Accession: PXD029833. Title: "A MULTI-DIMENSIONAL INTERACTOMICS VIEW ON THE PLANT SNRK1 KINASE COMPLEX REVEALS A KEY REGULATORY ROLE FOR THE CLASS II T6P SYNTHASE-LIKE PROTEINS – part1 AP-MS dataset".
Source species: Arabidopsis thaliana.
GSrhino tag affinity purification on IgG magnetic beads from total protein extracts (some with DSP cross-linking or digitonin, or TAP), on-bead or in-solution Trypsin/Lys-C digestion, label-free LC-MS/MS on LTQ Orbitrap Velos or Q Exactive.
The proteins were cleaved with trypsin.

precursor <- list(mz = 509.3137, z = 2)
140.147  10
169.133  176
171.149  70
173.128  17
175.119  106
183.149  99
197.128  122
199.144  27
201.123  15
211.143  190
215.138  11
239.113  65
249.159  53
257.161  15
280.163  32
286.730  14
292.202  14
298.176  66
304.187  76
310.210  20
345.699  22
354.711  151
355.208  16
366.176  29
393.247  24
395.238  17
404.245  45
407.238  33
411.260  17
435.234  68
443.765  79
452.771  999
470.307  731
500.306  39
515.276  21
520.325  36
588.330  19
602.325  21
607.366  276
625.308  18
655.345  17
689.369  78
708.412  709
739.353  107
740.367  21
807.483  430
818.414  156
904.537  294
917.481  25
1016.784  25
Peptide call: LPVTHPVVR, 0.99
Mods: none
Mass error: -0.2 ppm
Share of listed intensity explained: 87%
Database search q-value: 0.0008
Protein match: Alpha-2-macroglobulin (A2M, Q7SIH1)
Protein positions: 1151-1159
Species: Bos taurus
Neutral mass: 1016.613 Da
What each peak is:
140.147  10 "n/a"
169.133  176 "internal PV-28"
171.149  70 "internal VV-28"
173.128  17 "internal VT-28"
175.119  106 "y_1"
183.149  99 "a_2"
197.128  122 "internal PV"
199.144  27 "internal VV"
201.123  15 "internal VT"
211.143  190 "b_2"
215.138  11 "n/a"
239.113  65 "internal TH"
249.159  53 "n/a"
257.161  15 "y_2-17"
280.163  32 "internal PVT-18"
286.730  14 "n/a"
292.202  14 "b_3-18"
298.176  66 "internal PVT"
304.187  76 "y_5^2"
310.210  20 "b_3"
345.699  22 "n/a"
354.711  151 "y_6^2"
355.208  16 "n/a"
366.176  29 "n/a"
393.247  24 "b_4-18"
395.238  17 "y_7-18^2"
404.245  45 "y_7^2"
407.238  33 "n/a"
411.260  17 "b_4"
435.234  68 "internal PVTH"
443.765  79 "y_8-18^2"
452.771  999 "y_8^2"
470.307  731 "y_4"
500.306  39 "parent-18^2"
515.276  21 "n/a"
520.325  36 "n/a"
588.330  19 "n/a"
602.325  21 "n/a"
607.366  276 "y_5"
625.308  18 "n/a"
655.345  17 "n/a"
689.369  78 "n/a"
708.412  709 "y_6"
739.353  107 "n/a"
740.367  21 "n/a"
807.483  430 "y_7"
818.414  156 "n/a"
904.537  294 "y_8"
917.481  25 "n/a"
1016.784  25 "n/a"